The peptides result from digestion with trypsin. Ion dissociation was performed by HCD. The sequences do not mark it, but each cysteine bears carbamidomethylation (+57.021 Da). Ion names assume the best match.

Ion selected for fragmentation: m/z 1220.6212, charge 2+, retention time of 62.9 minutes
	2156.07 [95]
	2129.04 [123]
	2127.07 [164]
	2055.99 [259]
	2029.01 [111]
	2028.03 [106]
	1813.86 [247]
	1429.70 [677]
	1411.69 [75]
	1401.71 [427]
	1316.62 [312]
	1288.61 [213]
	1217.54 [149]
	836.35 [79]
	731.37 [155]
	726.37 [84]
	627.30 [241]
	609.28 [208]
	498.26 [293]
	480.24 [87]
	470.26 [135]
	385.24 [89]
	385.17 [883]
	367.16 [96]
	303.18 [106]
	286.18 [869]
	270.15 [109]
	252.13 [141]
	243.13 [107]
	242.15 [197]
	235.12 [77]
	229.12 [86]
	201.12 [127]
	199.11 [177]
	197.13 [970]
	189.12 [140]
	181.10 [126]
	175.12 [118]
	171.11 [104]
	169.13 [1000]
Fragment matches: y2 = 189.12, y3 = 286.18, y4 = 385.24, b6 = 836.35, b11 = 1217.54, b11^2 = 609.28, b12 = 1316.62, b13 = 1429.70, b17 = 1813.86, b19 = 2055.99, y2-H2O = 171.11, b13-H2O = 1411.69, a12 = 1288.61, a13 = 1401.71, AAV internal = 242.15, PTA-H2O internal = 252.13, PTA internal = 270.15, PTAD internal = 385.17, PTADI internal = 498.26, PTADIE internal = 627.30
Best hit: EEEEYRPAAAAVLPTADIEVPVA (confidence 0.90)
Modifications: none
Elemental formula: C108H170N26O38
Theoretical neutral mass: 2439.2169 Da
Precursor error: +4.5 ppm
Intensity explained: 59%
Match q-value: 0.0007
Precursor neutral mass: 2439.228 Da
Order taken from the database: E1-R6, P7-A11, P14-D17, I18-E19, V22-A23